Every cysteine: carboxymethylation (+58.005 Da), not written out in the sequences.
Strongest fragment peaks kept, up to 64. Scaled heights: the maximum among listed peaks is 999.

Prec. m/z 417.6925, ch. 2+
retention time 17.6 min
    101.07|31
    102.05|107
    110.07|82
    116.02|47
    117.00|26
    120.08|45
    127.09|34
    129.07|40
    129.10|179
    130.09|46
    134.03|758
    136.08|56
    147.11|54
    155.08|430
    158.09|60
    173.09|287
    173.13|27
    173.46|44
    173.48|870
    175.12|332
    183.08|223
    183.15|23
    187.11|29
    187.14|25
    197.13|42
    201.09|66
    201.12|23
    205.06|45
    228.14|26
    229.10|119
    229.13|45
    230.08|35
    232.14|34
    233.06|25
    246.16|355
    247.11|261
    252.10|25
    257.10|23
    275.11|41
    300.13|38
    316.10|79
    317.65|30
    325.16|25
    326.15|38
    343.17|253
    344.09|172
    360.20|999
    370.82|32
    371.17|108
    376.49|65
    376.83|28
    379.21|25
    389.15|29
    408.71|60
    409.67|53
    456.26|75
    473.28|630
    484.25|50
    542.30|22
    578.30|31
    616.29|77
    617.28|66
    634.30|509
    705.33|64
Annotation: 360.20 -> y3 | 473.28 -> y4 | 634.30 -> y5 | 246.16 -> y2 | 175.12 -> y1 | 173.09 -> a2 | 247.11 -> internal-CL-CO | 343.17 -> y3-NH3 | 183.08 -> b2-H2O | 344.09 -> b3-H2O | 102.05 -> a1 | 456.26 -> y4-NH3 | 201.09 -> b2 | 617.28 -> y5-NH3 | 705.33 -> y6 | 158.09 -> y1-NH3 | 205.06 -> internal-AC-CO | 229.13 -> y2-NH3 | 275.11 -> internal-CL | 317.65 -> y5^2 | 389.15 -> internal-CLN | 228.14 -> internal-LN | 233.06 -> internal-AC
Best hit: EACLNAR
P(correct): 99%
Close rivals: none
Molecular formula: C32H55N11O13S
Matched intensity: 55%
Bonds covered: 6 of 6
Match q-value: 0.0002
Residues the ladder does not order: none

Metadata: The sample material stems from Sus scrofa. Recorded for this sample: material: vocal fold; treatment: native (not decellularized). enzyme=trypsin. Data acquired on Orbitrap Fusion.